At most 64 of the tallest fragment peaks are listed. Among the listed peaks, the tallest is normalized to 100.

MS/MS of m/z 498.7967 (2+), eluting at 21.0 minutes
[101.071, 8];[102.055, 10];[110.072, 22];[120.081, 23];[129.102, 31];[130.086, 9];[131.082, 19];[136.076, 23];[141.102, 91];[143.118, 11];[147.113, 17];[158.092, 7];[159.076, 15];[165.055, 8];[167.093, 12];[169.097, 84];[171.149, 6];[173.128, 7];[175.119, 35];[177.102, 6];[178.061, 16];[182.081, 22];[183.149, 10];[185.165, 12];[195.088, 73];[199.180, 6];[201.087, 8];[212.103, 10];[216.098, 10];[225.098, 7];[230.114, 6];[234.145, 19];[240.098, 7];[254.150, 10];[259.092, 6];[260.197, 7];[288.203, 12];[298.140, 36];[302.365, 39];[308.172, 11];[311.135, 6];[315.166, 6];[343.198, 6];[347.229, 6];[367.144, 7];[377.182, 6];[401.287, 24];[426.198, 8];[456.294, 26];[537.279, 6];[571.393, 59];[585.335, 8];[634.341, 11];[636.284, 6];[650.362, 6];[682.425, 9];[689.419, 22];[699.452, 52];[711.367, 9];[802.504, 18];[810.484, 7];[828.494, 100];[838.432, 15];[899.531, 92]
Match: GHITQLLSK
Match confidence: confident
PTMs: none; Elemental formula: C44H77N13O13; Calculated mass: 995.5764 Da; Intensity explained: 20%; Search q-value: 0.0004; Precursor neutral mass: 995.579 Da; Residues the ladder does not order: G1-H2, T4-Q5
Assignments:
y1: 147.113
y2: 234.145
y3: 347.229
y6: 689.419
y7: 802.504
b2: 195.088
b3: 308.172
b5: 537.279
b6: 650.362
y1-H2O: 129.102
y1-NH3: 130.086
a2: 167.093
immonium Q: 101.071
immonium H: 110.072

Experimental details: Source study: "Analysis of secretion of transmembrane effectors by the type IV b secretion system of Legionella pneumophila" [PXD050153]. The sample derives from Legionella pneumophila. Digestion protease: trypsin. Fragmentation by HCD; spectra measured on Q Exactive.